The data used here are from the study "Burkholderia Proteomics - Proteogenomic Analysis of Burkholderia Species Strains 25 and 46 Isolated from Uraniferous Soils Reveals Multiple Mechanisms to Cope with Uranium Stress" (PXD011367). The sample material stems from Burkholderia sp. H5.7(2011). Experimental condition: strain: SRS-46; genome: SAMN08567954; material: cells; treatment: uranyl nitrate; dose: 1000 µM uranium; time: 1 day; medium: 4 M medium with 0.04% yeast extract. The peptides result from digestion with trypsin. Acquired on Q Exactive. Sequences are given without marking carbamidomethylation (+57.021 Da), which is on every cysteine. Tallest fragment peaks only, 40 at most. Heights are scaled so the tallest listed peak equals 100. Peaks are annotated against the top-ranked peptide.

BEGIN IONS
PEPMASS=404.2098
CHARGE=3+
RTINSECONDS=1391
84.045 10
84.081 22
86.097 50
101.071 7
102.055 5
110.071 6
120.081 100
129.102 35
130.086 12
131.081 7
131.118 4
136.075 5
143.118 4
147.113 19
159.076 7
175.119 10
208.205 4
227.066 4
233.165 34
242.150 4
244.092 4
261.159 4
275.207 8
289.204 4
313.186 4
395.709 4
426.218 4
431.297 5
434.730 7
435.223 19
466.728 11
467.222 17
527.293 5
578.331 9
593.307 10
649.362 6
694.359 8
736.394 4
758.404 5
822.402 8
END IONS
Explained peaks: 120.081 -> imm(F), 86.097 -> imm(L/I), 129.102 -> y1-H2O, 233.165 -> a2, 84.081 -> imm(K-NH3), 147.113 -> y1, 467.222 -> y8-NH3(2+), 130.086 -> y1-NH3, 466.728 -> y8-H2O(2+), 84.045 -> imm(E-H2O), 578.331 -> y5, 275.207 -> y2, 822.402 -> y7, 101.071 -> imm(Q), 102.055 -> imm(E), 758.404 -> y7-CH4SO, 431.297 -> y4, 244.092 -> QD internal, 242.150 -> LQ internal, 261.159 -> b2
Putative peptide: FLQDEM(+15.99)GVKK, high, 99%
Chemical formula: C53H87N13O17S; Error: +1.0 ppm; Bonds covered: 6 of 9; Residues whose order the peaks leave open: F1-L2, D4-E5, G7-V8